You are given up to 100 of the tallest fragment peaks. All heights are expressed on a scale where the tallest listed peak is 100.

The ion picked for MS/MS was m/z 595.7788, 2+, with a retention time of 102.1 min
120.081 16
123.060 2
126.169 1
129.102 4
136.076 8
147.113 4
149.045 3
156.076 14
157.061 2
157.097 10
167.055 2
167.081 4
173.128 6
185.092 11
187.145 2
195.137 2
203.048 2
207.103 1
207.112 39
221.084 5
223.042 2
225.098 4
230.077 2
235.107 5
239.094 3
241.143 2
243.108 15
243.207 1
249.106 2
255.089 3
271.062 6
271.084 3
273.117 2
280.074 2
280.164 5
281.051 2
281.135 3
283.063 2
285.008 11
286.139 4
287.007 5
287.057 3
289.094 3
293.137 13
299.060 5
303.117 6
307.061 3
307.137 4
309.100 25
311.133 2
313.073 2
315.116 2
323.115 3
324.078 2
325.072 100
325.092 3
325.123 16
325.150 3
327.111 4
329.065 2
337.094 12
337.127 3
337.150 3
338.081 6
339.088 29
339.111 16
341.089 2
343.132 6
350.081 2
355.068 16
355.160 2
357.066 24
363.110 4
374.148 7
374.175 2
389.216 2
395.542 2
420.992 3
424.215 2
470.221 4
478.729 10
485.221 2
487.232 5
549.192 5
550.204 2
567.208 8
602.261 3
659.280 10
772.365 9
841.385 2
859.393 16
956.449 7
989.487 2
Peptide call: SFPSLGDLMSH, 99%
Formula: C52H79N13O17S; Calculated mass: 1189.5438 Da; Error: -0.6 ppm; Share of listed intensity explained: 26%; Bonds covered: 9 of 10; Source protein: Tyrosine-protein kinase JAK1 (JAK1, P23458); Protein positions: 515-525; Species: Homo sapiens; Peptide ends: one end was not made by the enzyme
Peak labels: 120.08 [immonium F], 156.08 [y1], 207.11 [a2], 225.10 [y2-H2O], 235.11 [b2], 243.11 [y2], 286.14 [internal LGD], 374.15 [y3], 470.22 [internal PSLGD], 478.73 [y9++], 487.23 [y4], 602.26 [y5], 659.28 [y6], 772.37 [y7], 841.39 [y8-H2O], 859.39 [y8], 956.45 [y9]

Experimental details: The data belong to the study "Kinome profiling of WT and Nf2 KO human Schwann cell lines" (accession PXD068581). The material is from Homo sapiens. Experimental condition: strain: hTERT ipn02.3 2lambda Schwann cell line; material: cultured Schwann cells; genotype: NF2 knockout; clone: NF2 knockout clone 3; medium: DMEM with 10% fetal bovine serum; extract: multiplexed kinase inhibitor bead (MIB) enrichment. Proteolysis: trypsin. Instrument: Q Exactive HF, HCD.